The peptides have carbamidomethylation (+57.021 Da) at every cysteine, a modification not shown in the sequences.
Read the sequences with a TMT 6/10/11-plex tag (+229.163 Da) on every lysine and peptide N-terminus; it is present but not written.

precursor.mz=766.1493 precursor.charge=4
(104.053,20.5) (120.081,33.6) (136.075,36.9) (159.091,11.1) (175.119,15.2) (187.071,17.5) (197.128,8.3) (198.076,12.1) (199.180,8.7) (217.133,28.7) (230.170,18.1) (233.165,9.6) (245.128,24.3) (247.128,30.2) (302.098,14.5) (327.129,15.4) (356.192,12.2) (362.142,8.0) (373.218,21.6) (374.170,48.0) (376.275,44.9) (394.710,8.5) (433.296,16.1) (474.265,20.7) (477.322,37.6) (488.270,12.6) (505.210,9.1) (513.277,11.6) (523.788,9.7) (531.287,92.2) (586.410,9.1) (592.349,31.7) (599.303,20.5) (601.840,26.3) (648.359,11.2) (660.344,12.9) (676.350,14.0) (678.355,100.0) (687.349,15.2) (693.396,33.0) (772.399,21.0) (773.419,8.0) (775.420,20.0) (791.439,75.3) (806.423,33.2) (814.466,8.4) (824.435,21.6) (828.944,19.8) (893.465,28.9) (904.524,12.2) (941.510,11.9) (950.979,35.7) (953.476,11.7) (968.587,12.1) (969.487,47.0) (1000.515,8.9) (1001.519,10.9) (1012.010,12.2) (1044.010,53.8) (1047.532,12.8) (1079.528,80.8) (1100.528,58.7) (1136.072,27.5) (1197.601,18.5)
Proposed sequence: LM[+15.9949]ADVVTARPEDLEDADAIIFGTPTR (prob. 99%)
Elemental formula: C130[13C]4H218N33[15N]O45S; Matched intensity: 52%; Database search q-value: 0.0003
Peaks accounted for:
m/z 175.119: y1+
m/z 373.218: y3+
m/z 474.265: y4+
m/z 531.287: y5+
m/z 678.355: y6+
m/z 791.439: y7+
m/z 904.524: y8+
m/z 676.350: b4+
m/z 775.420: b5+
m/z 601.840: b9++
m/z 772.399: b12++
m/z 828.944: b13++
m/z 893.465: b14++
m/z 950.979: b15++
m/z 1044.010: b17++
m/z 1079.528: b18++
m/z 1136.072: b19++
m/z 356.192: y3-NH3+
m/z 513.277: y5-H2O+
m/z 660.344: y6-H2O+
m/z 648.359: a4+
m/z 187.071: AD internal
m/z 302.098: DAD internal
m/z 104.053: imm(M)
m/z 120.081: imm(F)
m/z 230.170: cleaved tag

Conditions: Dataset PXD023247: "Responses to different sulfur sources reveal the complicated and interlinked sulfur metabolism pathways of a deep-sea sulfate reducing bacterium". The analysed material came from Oceanidesulfovibrio marinus. Experimental condition: run type: fraction series; strain: CS1; material: cells. Proteolytic enzyme: trypsin. The instrument in this experiment was Q Exactive Plus; ions were fragmented by HCD.